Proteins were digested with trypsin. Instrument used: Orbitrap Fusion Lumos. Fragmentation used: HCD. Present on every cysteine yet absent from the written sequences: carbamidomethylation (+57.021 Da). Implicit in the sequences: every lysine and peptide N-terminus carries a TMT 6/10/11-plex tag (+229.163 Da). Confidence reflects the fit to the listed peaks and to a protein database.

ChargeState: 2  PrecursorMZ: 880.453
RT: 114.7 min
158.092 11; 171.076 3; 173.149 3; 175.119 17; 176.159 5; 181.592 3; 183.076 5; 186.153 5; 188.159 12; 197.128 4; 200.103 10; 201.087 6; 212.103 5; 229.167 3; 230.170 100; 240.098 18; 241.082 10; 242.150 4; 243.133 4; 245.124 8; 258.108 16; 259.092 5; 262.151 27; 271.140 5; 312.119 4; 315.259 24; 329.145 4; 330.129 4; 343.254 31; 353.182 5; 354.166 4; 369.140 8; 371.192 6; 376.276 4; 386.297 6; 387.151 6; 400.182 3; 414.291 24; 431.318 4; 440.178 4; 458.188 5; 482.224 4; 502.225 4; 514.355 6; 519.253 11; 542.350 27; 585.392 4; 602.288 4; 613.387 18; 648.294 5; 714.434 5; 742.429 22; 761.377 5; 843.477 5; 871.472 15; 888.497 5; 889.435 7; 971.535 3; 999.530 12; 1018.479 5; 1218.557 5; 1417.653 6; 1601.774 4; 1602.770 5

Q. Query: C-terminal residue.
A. It is arginine (R).

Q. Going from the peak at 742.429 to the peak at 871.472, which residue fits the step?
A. The match is glutamate (E): gap 129.043, residue mass 129.043.

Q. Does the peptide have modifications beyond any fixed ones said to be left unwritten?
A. Nope.

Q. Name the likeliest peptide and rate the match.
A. LAQAEEQLEQESR
Confidence in the match: 0.99

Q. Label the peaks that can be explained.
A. 175.119 y(1), 262.151 y(2), 519.253 y(4), 648.294 y(5), 761.377 y(6), 889.435 y(7), 1018.479 y(8), 1218.557 y(10), 1417.653 y(12), 343.254 b(1), 414.291 b(2), 542.350 b(3), 613.387 b(4), 742.429 b(5), 871.472 b(6), 999.530 b(7), 158.092 y(1)-NH3, 245.124 y(2)-NH3, 502.225 y(4)-NH3, 315.259 a(1), 386.297 a(2), 514.355 a(3), 585.392 a(4), 714.434 a(5), 843.477 a(6), 971.535 a(7), 183.076 int. AE-H2O, 200.103 int. AQ, 201.087 int. AE, 240.098 int. EQ-H2O, 241.082 int. EE-H2O, 242.150 int. QL, 243.133 int. LE, 258.108 int. EQ, 259.092 int. EE, 271.140 int. AQA, 312.119 int. AEE-H2O, 329.145 int. QAE, 330.129 int. AEE, 353.182 int. EQL-H2O, 369.140 int. EEQ-H2O, 371.192 int. EQL, 387.151 int. EEQ, 400.182 int. AQAE, 458.188 int. QAEE, 230.170 whole tag